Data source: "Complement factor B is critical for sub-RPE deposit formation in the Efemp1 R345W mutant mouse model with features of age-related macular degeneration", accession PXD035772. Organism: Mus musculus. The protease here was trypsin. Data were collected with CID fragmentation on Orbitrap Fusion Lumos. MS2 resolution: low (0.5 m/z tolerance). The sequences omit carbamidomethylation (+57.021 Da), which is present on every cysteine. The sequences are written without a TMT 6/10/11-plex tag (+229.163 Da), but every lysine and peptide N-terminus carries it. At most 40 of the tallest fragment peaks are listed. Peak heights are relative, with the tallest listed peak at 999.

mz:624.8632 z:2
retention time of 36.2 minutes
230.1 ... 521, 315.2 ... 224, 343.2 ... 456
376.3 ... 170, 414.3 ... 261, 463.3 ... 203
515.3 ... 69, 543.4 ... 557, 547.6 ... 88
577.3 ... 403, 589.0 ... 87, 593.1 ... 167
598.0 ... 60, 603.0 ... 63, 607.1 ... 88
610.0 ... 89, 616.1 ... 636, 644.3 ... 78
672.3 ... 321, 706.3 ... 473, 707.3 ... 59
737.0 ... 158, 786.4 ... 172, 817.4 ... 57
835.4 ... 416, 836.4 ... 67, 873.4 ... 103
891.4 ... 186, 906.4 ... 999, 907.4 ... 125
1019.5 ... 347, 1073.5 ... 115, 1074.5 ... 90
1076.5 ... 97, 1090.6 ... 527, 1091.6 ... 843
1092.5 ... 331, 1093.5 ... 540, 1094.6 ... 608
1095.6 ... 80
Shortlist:
1) LAEENSK [very strong, 99%]
Modified residues: only the fixed ones
Molecular formula: C48[13C]8H95N11[15N]2O18
Precursor error: -0.7 ppm
Explained intensity: 53%
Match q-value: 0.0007
Measured neutral mass: 1247.712 Da
Order not fixed by the main ion series: none
Fragment assignments:
315.2	a1+
343.2	b1+
376.3	y1+
414.3	b2+
463.3	y2+
515.3	a3+
543.4	b3+
577.3	y3+
616.1	precursor-H2O++
644.3	a4+
672.3	b4+
706.3	y4+
707.3	y4+ M+1
786.4	b5+
817.4	y5-H2O+
835.4	y5+
836.4	y5+ M+1
873.4	b6+
906.4	y6+
907.4	y6+ M+1